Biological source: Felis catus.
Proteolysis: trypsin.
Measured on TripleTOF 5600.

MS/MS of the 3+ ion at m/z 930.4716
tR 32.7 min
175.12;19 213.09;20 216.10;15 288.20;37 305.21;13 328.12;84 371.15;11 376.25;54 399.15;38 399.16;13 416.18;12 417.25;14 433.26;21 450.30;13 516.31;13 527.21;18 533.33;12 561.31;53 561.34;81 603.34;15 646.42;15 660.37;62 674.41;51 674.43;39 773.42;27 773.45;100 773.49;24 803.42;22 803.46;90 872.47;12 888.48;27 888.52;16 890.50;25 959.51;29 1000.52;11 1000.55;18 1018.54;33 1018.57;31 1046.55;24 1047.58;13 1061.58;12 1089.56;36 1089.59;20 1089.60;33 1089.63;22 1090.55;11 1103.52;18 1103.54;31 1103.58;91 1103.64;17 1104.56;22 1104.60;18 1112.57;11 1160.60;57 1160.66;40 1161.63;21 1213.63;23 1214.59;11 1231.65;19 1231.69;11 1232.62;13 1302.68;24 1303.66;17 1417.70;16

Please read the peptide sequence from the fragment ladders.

The precursor appears at m/z 930.4716 with charge 3+; its neutral mass is 2788.393 Da.

In the y series, reading runs from the C-terminus and begins at water plus a proton (19.018):
y1 175.12: +156.10 = R
y2 288.20: +113.08 = L/I
y4 516.31: +228.11 = a gap, perhaps D + L/I, or E + V, or M + P
y5 603.34: +87.03 = S
y6 660.37: +57.03 = G
y7 773.45: +113.08 = L/I
y8 888.48: +115.03 = D
y9 959.51: +71.03 = A
y10 1046.55: +87.04 = S
y11 1103.58: +57.03 = G
y12 1231.65: +128.07 = Q
y13 1302.68: +71.03 = A
y14 1417.70: +115.02 = D
End of the y ladder to MH+: 1371.70 = an unassigned stretch

b series, read from the N-terminus, beginning at a proton (1.007):
b1 376.25: +375.24 = A with the terminal +304.21
b2 433.26: +57.01 = G
b3 561.34: +128.08 = Q
b4 674.41: +113.07 = L/I
b5 803.46: +129.05 = E
b6 890.50: +87.04 = S
b8 1089.59: +199.09 = a gap, perhaps A + Q

b 1089.59 plus y 1417.70 differs from the neutral mass plus two protons by 283.12 = a gap, perhaps P + W

These singly charged ions give only part of the sequence: [iTRAQ8plex]-AGQLES[gap 199.09][gap 283.12]DAQGSADLGS[gap 228.11]LR. L is written for L/I.

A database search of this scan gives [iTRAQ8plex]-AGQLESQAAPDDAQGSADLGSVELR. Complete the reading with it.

199.09: QA, 199.096 by calculation
283.12: APD, 283.117 by calculation
228.11: VE, 228.111 by calculation
Whole peptide: calculated 2788.378 Da, measured 2788.393.

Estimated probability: 0.99
Fragment matches: y1 +R at 175.12 | y2 +L at 288.20 | y4 +VE at 516.31 | y5 +S at 603.34 | y6 +G at 660.37 | y7 +L at 773.45 | y8 +D at 888.48 | y9 +A at 959.51 | y10 +S at 1046.55 | y11 +G at 1103.58 | y12 +Q at 1231.65 | y13 +A at 1302.68 | y14 +D at 1417.70 | b1 +[iTRAQ8plex]-A at 376.25 | b2 +G at 433.26 | b3 +Q at 561.34 | b4 +L at 674.41 | b5 +E at 803.46 | b6 +S at 890.50 | b7 +Q at 1018.54 | b8 +A at 1089.59 | b9 +A at 1160.60 | y12-H2O at 1213.63 | y12-NH3 at 1214.59 | b6-H2O at 872.47 | b7-H2O at 1000.52 | a3 at 533.33 | a4 at 646.42 | int(PD) at 213.09 | int(SQ) at 216.10 | int(PDD) at 328.12 | int(APDD) at 399.15 | int(PDDAQ) at 527.21 | cleaved tag at 305.21